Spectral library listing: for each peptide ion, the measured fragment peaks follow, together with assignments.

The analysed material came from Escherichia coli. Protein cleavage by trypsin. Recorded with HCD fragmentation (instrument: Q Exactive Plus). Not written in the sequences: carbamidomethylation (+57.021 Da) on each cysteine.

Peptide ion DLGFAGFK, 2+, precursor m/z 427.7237
	[70.066,3]
	[72.081,11]
	[84.045,2]
	[84.081,6] immonium K-NH3
	[86.097,32] immonium L/I
	[88.040,2] a1
	[96.822,2]
	[102.055,2]
	[110.071,5]
	[120.081,9] immonium F
	[129.102,7] y1-H2O
	[130.086,3] y1-NH3
	[136.076,2]
	[141.102,3]
	[147.112,6] y1
	[156.102,2]
	[157.133,7]
	[175.119,2]
	[177.102,3] int GF-CO
	[183.113,6]
	[185.129,2]
	[201.123,100] a2
	[205.098,2] int GF
	[223.108,1]
	[229.118,10] b2
	[276.133,1] int GFA
	[286.139,3] b3
	[294.181,4] y2
	[310.213,3]
	[333.156,4] int GFAG
	[351.201,6] y3
	[375.200,2]
	[422.241,8] y4
	[452.228,4]
	[569.305,2] y5
	[626.329,16] y6
Confidence: firm, 99%

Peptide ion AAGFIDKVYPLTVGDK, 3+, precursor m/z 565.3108
	[119.049,3]
	[119.082,11]
	[120.081,29] immonium F
	[127.087,23]
	[129.102,36] y1-H2O
	[130.086,12] y1-NH3
	[136.076,87] immonium Y
	[143.082,45] b2
	[143.118,33]
	[147.113,20] y1
	[171.112,11]
	[171.149,7]
	[173.128,6] int TV-CO
	[175.090,15]
	[175.119,6]
	[177.102,17] int GF-CO
	[183.149,17] int PL-CO
	[185.092,2]
	[195.076,9]
	[200.103,18] b3
	[201.124,4] int TV
	[203.085,4]
	[205.097,9] int GF
	[211.143,8] int PL
	[212.103,3]
	[226.119,13]
	[229.119,2] int ID
	[230.113,33]
	[233.165,2]
	[244.129,18] y2-H2O
	[260.198,3]
	[262.140,6] y2
	[276.133,3] int AGF
	[294.180,4] int PLT-H2O
	[302.153,3]
	[312.192,8] int PLT
	[318.181,4] int GFI
	[319.160,28] y3
	[325.187,4]
	[339.203,2]
	[343.196,11] int DKV
	[347.174,8] b4
	[356.204,3] y7-H2O++
	[357.213,7] int IDK
	[365.210,29] y7++
	[373.174,2] int TVGD
	[387.730,4]
	[417.257,8]
	[418.228,19] y4
	[427.180,2]
	[432.260,3] a5
	[433.208,3] int GFID
	[438.273,3]
	[446.744,2] y8++
	[456.283,7] int IDKV
	[460.263,4] b5
	[506.263,2] int DKVY
	[519.278,42] y5
	[532.279,3]
	[556.309,2]
	[560.320,6] y10++
	[561.312,3]
	[583.310,7] int PLTVGD
	[603.347,3]
	[617.840,6] y11++
	[619.344,3]
	[631.348,15]
	[632.363,25] y6
	[660.370,14]
	[661.384,2]
	[674.382,13] y12++
	[685.362,4] b7-H2O
	[689.371,3]
	[703.375,13] b7
	[711.407,9] y7-H2O
	[729.413,100] y7
	[744.435,15]
	[747.915,2] y13++
	[762.911,2]
	[776.425,25] y14++
	[784.433,4] b8-H2O
	[787.457,10]
	[788.443,9]
	[800.385,9]
	[802.444,44] b8
	[811.945,3] y15++
	[823.439,9]
	[857.523,8]
	[874.468,3] y8-H2O
	[892.478,42] y8
	[899.464,4]
	[900.546,17]
	[901.530,20]
	[902.519,2]
	[929.491,7]
	[965.505,12] b9
	[970.605,2]
	[991.540,23] y9
	[1119.640,3] y10
	[1234.670,10] y11
Confidence: firm, 99%